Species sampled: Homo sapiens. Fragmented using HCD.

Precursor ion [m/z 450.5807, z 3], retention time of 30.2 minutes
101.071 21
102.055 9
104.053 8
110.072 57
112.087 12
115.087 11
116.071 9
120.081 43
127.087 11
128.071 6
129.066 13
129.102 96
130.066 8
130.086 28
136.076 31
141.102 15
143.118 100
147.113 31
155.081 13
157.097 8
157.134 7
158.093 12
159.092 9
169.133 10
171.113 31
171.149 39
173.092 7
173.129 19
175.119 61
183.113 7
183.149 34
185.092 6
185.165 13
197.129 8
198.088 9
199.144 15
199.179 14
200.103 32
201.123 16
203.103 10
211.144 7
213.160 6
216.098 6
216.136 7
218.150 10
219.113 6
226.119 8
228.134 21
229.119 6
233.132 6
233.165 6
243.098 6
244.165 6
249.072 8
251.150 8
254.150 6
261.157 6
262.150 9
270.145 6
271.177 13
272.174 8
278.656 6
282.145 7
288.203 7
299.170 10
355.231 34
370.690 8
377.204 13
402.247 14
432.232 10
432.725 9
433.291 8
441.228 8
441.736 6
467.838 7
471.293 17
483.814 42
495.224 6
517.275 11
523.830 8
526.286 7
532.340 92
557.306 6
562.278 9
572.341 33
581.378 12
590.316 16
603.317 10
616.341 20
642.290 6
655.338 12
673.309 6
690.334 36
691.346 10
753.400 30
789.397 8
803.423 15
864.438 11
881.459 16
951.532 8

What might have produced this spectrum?
1) AVGAAVQHVDNLR | firm, 99%

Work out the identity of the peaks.
  175.119 y1
  288.203 y2
  402.247 y3
  517.275 y4
  616.341 y5
  753.400 y6
  377.204 y6++
  881.459 y7
  441.228 y7++
  526.286 y9++
  590.316 y11++
  171.113 b2
  228.134 b3
  299.170 b4
  158.093 y1-NH3
  271.177 y2-NH3
  864.438 y7-NH3
  432.232 y7-H2O++
  143.118 a2
  200.103 internal GAA
  101.071 Q immonium
  110.072 H immonium
  112.087 R-NH3 immonium

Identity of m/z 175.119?
The ion y1 accounts for m/z 175.119: the last residue (R), charge 1+.